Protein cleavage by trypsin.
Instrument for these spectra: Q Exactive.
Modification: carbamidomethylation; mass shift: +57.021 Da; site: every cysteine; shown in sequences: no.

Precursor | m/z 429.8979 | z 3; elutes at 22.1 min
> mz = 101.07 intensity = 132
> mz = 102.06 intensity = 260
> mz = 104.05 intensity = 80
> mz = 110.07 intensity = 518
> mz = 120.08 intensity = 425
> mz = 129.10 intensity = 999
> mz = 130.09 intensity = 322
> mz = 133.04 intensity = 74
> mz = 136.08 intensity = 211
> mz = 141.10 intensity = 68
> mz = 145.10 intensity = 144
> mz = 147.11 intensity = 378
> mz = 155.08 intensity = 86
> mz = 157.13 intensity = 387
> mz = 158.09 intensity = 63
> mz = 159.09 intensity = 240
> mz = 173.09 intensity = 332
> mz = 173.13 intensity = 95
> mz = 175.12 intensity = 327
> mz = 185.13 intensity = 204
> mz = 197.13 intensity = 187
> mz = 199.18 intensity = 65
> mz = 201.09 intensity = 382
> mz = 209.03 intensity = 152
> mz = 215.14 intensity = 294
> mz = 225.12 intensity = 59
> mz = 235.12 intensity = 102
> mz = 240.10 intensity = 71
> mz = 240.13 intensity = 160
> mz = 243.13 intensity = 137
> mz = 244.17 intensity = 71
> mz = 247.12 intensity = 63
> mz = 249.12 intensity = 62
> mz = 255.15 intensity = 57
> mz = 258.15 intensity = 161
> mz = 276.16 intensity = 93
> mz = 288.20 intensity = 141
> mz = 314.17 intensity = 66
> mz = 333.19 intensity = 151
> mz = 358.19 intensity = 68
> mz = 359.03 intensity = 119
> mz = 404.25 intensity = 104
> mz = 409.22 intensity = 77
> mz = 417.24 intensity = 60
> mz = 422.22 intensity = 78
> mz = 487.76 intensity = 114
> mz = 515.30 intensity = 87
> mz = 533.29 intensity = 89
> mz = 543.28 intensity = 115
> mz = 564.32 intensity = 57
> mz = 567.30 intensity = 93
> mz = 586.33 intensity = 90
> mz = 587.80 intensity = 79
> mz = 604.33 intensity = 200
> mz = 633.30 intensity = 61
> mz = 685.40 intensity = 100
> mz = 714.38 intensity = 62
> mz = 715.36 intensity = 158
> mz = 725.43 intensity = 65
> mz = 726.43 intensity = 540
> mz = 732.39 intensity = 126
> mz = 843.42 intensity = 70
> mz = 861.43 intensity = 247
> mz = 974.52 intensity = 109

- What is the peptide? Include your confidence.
    LAELEQAEKEK	0.99

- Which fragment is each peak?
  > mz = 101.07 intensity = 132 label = immonium Q
> mz = 102.06 intensity = 260 label = immonium E
> mz = 104.05 intensity = 80 label = unknown
> mz = 110.07 intensity = 518 label = unknown
> mz = 120.08 intensity = 425 label = unknown
> mz = 129.10 intensity = 999 label = y1-H2O
> mz = 130.09 intensity = 322 label = y1-NH3
> mz = 133.04 intensity = 74 label = unknown
> mz = 136.08 intensity = 211 label = unknown
> mz = 141.10 intensity = 68 label = unknown
> mz = 145.10 intensity = 144 label = unknown
> mz = 147.11 intensity = 378 label = y1
> mz = 155.08 intensity = 86 label = unknown
> mz = 157.13 intensity = 387 label = a2
> mz = 158.09 intensity = 63 label = unknown
> mz = 159.09 intensity = 240 label = unknown
> mz = 173.09 intensity = 332 label = unknown
> mz = 173.13 intensity = 95 label = unknown
> mz = 175.12 intensity = 327 label = unknown
> mz = 185.13 intensity = 204 label = b2
> mz = 197.13 intensity = 187 label = unknown
> mz = 199.18 intensity = 65 label = unknown
> mz = 201.09 intensity = 382 label = unknown
> mz = 209.03 intensity = 152 label = unknown
> mz = 215.14 intensity = 294 label = unknown
> mz = 225.12 intensity = 59 label = unknown
> mz = 235.12 intensity = 102 label = unknown
> mz = 240.10 intensity = 71 label = unknown
> mz = 240.13 intensity = 160 label = unknown
> mz = 243.13 intensity = 137 label = unknown
> mz = 244.17 intensity = 71 label = unknown
> mz = 247.12 intensity = 63 label = unknown
> mz = 249.12 intensity = 62 label = unknown
> mz = 255.15 intensity = 57 label = unknown
> mz = 258.15 intensity = 161 label = y2-H2O
> mz = 276.16 intensity = 93 label = y2
> mz = 288.20 intensity = 141 label = unknown
> mz = 314.17 intensity = 66 label = b3
> mz = 333.19 intensity = 151 label = unknown
> mz = 358.19 intensity = 68 label = unknown
> mz = 359.03 intensity = 119 label = unknown
> mz = 404.25 intensity = 104 label = y3
> mz = 409.22 intensity = 77 label = unknown
> mz = 417.24 intensity = 60 label = unknown
> mz = 422.22 intensity = 78 label = y7-H2O^2+
> mz = 487.76 intensity = 114 label = y8^2+
> mz = 515.30 intensity = 87 label = unknown
> mz = 533.29 intensity = 89 label = y4
> mz = 543.28 intensity = 115 label = y9-H2O^2+
> mz = 564.32 intensity = 57 label = unknown
> mz = 567.30 intensity = 93 label = unknown
> mz = 586.33 intensity = 90 label = unknown
> mz = 587.80 intensity = 79 label = y10^2+
> mz = 604.33 intensity = 200 label = y5
> mz = 633.30 intensity = 61 label = unknown
> mz = 685.40 intensity = 100 label = unknown
> mz = 714.38 intensity = 62 label = y6-H2O
> mz = 715.36 intensity = 158 label = y6-NH3
> mz = 725.43 intensity = 65 label = unknown
> mz = 726.43 intensity = 540 label = unknown
> mz = 732.39 intensity = 126 label = y6
> mz = 843.42 intensity = 70 label = y7-H2O
> mz = 861.43 intensity = 247 label = y7
> mz = 974.52 intensity = 109 label = y8

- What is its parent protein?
  T-complex protein 1 subunit beta (M513_04948, A0A085MAC5), residues 683 to 693 (shared; other genes: 1).

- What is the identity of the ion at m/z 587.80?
  It is y10^2+ at m/z 587.80: the last 10 residues (AELEQAEKEK), charge 2+.

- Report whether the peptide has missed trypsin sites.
  Count: 1. Location: after K9.